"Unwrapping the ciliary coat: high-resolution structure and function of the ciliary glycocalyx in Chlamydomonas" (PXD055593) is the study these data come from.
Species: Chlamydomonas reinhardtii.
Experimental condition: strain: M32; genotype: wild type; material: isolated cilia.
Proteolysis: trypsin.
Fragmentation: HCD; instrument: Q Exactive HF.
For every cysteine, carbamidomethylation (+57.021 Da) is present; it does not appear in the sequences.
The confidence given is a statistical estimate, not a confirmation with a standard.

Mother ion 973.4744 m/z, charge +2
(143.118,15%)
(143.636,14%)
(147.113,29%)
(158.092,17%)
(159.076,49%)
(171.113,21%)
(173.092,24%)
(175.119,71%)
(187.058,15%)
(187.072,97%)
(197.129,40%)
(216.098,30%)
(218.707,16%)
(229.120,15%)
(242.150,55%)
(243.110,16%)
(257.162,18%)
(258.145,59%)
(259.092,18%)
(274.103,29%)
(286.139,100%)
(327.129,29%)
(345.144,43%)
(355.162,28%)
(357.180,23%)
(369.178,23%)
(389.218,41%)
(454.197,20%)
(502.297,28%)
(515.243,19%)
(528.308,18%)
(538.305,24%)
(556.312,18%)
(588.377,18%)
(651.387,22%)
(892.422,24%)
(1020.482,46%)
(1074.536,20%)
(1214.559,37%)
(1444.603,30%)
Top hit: DAVATGDIEGASVEELNQK
ID confidence: fairly high
Other possibilities: none in contention
Modifications: none
Chemical formula: C80H132N22O34
Explained intensity: 47%
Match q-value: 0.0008
Protein match: Dynein regulatory complex subunit 4 (DRC4, Q7XJ96)
Organism: Chlamydomonas reinhardtii
Neutral mass: 1944.934 Da
Labelled peaks: 147.113 [y1 +K] | 389.218 [y3 +NQ] | 502.297 [y4 +L] | 1074.536 [y10] | 187.072 [b2 +DA] | 286.139 [b3 +V] | 357.180 [b4 +A] | 515.243 [b6 +TG] | 257.162 [y2-H2O] | 159.076 [a2] | 258.145 [a3] | 216.098 [internal-GAS] | 242.150 [internal-AVA] | 274.103 [internal-TGD]